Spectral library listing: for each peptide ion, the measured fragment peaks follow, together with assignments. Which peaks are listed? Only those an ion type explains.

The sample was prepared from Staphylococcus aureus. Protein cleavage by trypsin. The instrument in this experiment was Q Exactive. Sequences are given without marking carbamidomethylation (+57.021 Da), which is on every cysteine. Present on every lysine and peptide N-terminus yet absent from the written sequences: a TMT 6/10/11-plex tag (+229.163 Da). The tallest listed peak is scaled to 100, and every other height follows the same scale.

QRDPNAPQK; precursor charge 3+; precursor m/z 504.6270
212.103=10 internal-PN
226.118=6 internal-PQ
230.170=77 tag ion
358.228=6 b1
376.275=80 y1
486.324=33 y2-18
497.303=6 b2-17
498.625=5 parent-18^3+
514.329=10 b2
584.360=5 y3-17
601.386=100 y3
612.329=43 b3-17
629.356=81 b3
672.423=17 y4
709.382=5 b4-17
786.464=3 y5
812.456=15 a5
823.425=17 b5-17
840.451=36 b5
883.493=32 a6
883.513=30 y6
894.462=10 b6-17
911.488=19 b6
1108.605=5 a8
1136.598=7 b8
Conf.: 0.99

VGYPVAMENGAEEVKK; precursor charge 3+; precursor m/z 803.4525
102.055=5 immonium E
104.053=9 immonium M
136.076=4 immonium Y
169.133=10 internal-PV-28
197.128=8 internal-PV
230.170=100 tag ion
268.165=13 internal-PVA
301.243=27 a1
329.238=34 b1
376.275=32 y1
386.260=42 b2
521.328=45 a3
528.249=3 internal-PVAME
549.323=80 b3
646.375=14 b4
717.450=8 a5
733.533=22 y2
745.444=28 b5
816.481=35 b6
832.600=24 y3
921.512=4 y13-18^2+
947.522=10 b7
961.644=11 y4
1076.564=9 b8
1090.687=16 y5
1161.726=9 y6
1190.606=4 b9
1218.745=20 y7
1247.627=9 b10
1332.789=23 y8
1461.833=5 y9
1592.871=14 y10
1663.908=20 y11
1762.973=5 y12
1843.009=9 y13-17
1860.029=44 y13
2033.077=4 b15
2080.115=9 y15
Conf.: 0.99

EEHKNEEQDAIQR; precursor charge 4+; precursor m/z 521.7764
101.071=17 immonium Q
102.055=15 immonium E
110.072=76 immonium H
158.093=5 y1-17
175.119=45 y1
230.170=100 tag ion
242.150=4 internal-IQ
244.093=9 internal-NE
286.151=26 y2-17
315.130=5 internal-QDA
331.218=7 a1
359.213=24 b1
416.262=36 y3
460.260=14 a2
472.308=6 internal-KN
487.299=77 y4
488.255=75 b2
597.319=63 a3
601.351=5 internal-KNE
602.326=65 y5
607.304=5 b3-18
625.314=57 b3
712.373=6 y6-18
713.358=32 y6-17
841.415=7 y7-18
859.426=16 y7
954.577=26 a4
970.461=5 y8-18
982.572=70 b4
988.471=5 y8
1068.620=27 a5
1096.615=92 b5
1102.512=5 y9
1197.663=45 a6
1225.658=75 b6
1326.705=22 a7
1336.692=9 b7-18
1354.700=52 b7
1459.762=48 y10
1482.760=7 b8
1580.766=12 b9-17
1597.784=24 b9
Conf.: 0.99

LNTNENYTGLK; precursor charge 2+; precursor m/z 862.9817
136.076=3 immonium Y
216.097=2 internal-NT
230.170=100 tag ion
315.259=26 a1
343.254=37 b1
376.275=53 y1
429.302=5 a2
457.296=27 b2
489.359=13 y2
530.349=10 a3
546.380=38 y3
558.344=14 b3
629.418=2 y4-18
644.392=5 a4
647.428=35 y4
672.386=18 b4
773.434=10 a5
801.429=25 b5
810.491=19 y5
853.976=21 parent-18^2+
887.477=4 a6
898.445=3 b6-17
907.507=3 y6-17
915.471=26 b6
924.533=22 y6
1035.567=5 y7-18
1050.540=11 a7
1053.577=11 y7
1078.535=18 b7
1150.593=3 y8-17
1161.574=2 b8-18
1167.619=13 y8
1179.583=13 b8
1218.592=2 b9-18
1236.604=15 b9
1268.667=11 y9
1321.692=6 a10
1332.664=3 b10-17
1349.687=13 b10
1365.685=6 y10-17
1382.710=23 y10
Conf.: 0.99

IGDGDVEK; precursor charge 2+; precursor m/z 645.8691
230.170=100 tag ion
315.259=24 a1
343.254=26 b1
345.104=2 internal-GDGD
376.276=36 y1
400.276=7 b2
487.308=2 a3
505.318=17 y2
515.303=67 b3
572.323=4 b4
604.387=49 y3
687.350=59 b5
701.404=1 y4-18
702.385=2 y4-17
719.414=5 y4
758.425=4 y5-18
776.435=55 y5
786.419=11 b6
873.450=1 y6-18
887.466=5 a7
891.462=7 y6
915.462=17 b7
930.475=2 y7-18
948.483=45 y7
Conf.: 0.99

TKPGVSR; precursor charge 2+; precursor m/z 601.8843
112.087=18 immonium R-17
175.119=83 y1
230.170=72 tag ion
254.149=4 internal-PGV
262.150=9 y2
303.222=7 a1
331.217=16 b1
361.219=3 y3
418.241=3 y4
421.777=10 b4^2+
436.779=7 y6^2+
498.266=8 y5-17
514.831=21 b6^2+
592.879=100 parent-18^2+
660.480=22 a2
670.463=5 b2-18
688.474=42 b2
842.546=9 b4
855.524=7 y6-17
872.550=19 y6
913.623=38 a5
941.616=43 b5
1010.629=5 b6-18
Conf.: 0.99